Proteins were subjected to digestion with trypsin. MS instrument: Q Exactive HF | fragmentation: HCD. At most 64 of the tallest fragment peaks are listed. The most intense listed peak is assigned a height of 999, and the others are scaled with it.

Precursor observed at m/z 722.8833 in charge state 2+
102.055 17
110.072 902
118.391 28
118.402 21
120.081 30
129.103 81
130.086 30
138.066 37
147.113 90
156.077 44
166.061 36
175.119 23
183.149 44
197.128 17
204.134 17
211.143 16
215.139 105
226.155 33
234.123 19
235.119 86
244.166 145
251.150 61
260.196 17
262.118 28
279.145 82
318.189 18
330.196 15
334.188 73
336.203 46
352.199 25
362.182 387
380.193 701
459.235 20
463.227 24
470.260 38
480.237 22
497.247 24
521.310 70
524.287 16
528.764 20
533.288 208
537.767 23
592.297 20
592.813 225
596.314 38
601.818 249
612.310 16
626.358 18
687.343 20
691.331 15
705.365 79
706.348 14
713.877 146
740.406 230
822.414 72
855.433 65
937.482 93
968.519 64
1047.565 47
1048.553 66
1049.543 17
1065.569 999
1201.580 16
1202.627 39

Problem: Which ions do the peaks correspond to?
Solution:
147.113: y1 +K
244.166: y2 +P
470.260: y4 +PE
626.358: y5 +R
740.406: y6 +N
855.433: y7 +D
968.519: y8 +I
1065.569: y9 +P
533.288: y9 2+
1202.627: y10 +H
601.818: y10 2+
380.193: b3 +EIH
129.103: y1-H2O
130.086: y1-NH3
226.155: y2-H2O
1047.565: y9-H2O
524.287: y9-H2O 2+
592.813: y10-H2O 2+
362.182: b3-H2O
459.235: b4-H2O
687.343: b6-H2O
592.297: b10-H2O 2+
102.055: a1
215.139: a2
352.199: a3
713.877: p-H2O 2+
183.149: PI-CO internal
211.143: PI internal
235.119: HP internal
251.150: IH internal
463.227: HPID internal
497.247: NRPE internal
596.314: PIDNR internal
110.072: immonium H

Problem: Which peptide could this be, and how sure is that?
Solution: EIHPIDNRPEPK
Assignment confidence: very high, 99%

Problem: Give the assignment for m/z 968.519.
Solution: The peak at m/z 968.519 is y8: the last 8 residues (IDNRPEPK), charge 1+.